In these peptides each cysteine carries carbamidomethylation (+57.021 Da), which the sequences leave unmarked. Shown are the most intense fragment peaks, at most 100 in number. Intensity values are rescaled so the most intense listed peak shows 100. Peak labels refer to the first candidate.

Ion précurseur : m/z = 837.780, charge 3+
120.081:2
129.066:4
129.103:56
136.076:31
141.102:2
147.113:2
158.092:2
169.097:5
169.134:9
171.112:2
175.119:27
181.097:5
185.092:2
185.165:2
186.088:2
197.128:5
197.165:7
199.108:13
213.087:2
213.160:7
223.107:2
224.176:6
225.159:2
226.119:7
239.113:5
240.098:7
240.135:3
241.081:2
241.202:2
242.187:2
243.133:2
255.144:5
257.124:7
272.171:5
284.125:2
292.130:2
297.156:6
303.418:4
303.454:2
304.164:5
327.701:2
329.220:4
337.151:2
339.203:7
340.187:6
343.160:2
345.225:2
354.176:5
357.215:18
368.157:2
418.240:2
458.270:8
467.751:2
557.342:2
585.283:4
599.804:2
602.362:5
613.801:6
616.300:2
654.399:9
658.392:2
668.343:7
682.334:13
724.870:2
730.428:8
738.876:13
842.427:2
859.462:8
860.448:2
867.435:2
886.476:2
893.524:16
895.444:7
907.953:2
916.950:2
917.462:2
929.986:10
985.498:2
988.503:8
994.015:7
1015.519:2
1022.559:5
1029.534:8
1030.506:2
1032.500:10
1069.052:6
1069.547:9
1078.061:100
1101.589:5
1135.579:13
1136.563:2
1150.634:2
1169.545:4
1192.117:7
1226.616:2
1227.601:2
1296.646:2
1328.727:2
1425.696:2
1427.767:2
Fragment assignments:
* 175.12 = y1
* 345.23 = y3
* 602.36 = y6
* 730.43 = y7
* 859.46 = y8
* 988.50 = y9
* 1101.59 = y10
* 1328.73 = y12
* 886.48 = y16++
* 929.99 = y17++
* 994.02 = y18++
* 1029.53 = y19++
* 1078.06 = y20++
* 1135.58 = y21++
* 1192.12 = y22++
* 242.19 = b2
* 357.22 = b3
* 158.09 = y1-NH3
* 985.50 = y18-NH3++
* 1069.05 = y20-H2O++
* 1069.55 = y20-NH3++
* 224.18 = b2-H2O
* 225.16 = b2-NH3
* 339.20 = b3-H2O
* 340.19 = b3-NH3
* 329.22 = a3
* 141.10 = int PA-CO
* 169.10 = int PA
* 171.11 = int AV
* 185.09 = int DP-CO
* 186.09 = int QG
* 213.09 = int DP
* 243.13 = int LE
* 284.13 = int DPA
* 297.16 = int PAQ
Putative IDs:
#1 KLDPAQSASRENLLEEQGSIAVR	99%
Modifications: none
Chemical formula: C105H179N33O38
Calculated monoisotopic mass: 2510.3089 Da
Backbone bonds with an ion: 15 of 22
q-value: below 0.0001
Source protein: Spectrin alpha, non-erythrocytic 1 (SPTAN1, A0ABI8AFI9)
Species: Felis catus

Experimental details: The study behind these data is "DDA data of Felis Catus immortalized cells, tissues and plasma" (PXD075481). The sample analysed here came from Felis catus. Sample conditions: material: brain tissue; health: healthy. Proteins were cut into peptides with trypsin. Acquired on Q Exactive HF with HCD.